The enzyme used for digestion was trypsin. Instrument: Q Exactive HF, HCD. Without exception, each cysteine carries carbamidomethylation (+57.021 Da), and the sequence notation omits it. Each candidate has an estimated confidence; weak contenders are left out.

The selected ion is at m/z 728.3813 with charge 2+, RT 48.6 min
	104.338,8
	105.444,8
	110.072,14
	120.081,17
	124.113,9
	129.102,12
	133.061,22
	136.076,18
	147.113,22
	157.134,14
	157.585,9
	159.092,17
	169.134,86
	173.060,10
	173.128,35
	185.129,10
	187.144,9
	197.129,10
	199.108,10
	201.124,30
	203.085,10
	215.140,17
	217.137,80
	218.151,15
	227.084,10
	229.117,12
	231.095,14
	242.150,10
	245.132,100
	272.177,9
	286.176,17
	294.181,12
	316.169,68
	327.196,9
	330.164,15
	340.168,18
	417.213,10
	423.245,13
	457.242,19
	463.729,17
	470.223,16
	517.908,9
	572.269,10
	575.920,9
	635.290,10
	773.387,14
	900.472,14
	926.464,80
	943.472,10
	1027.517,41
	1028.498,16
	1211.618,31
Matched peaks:
147.113: y1 +K
294.181: y2 +F
457.242: y3 +Y
572.269: y4 +D
926.464: y8
463.729: y8²⁺
1027.517: y9 +T
1211.618: y11 +AI
245.132: b2 +LM
316.169: b3 +A
129.102: y1-H2O
217.137: a2
157.134: AI-CO internal
185.129: AI internal
187.144: IT-CO internal
197.129: IT-H2O internal
199.108: TP internal
201.124: ID-CO internal
203.085: MA internal
215.140: IT internal
229.117: ID internal
286.176: AIT internal
417.213: MAIT internal
470.223: PSGID internal
120.081: F immonium
136.076: Y immonium
Possible peptides:
1. LMAITPSGIDYFK | 99%
Modified residues: none; Molecular formula: C68H106N14O19S; Theoretical neutral mass: 1454.7479 Da; Mass error: +0.1 ppm; Matched intensity: 63%; Bond coverage: 8 of 12; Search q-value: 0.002; Measured neutral mass: 1454.748 Da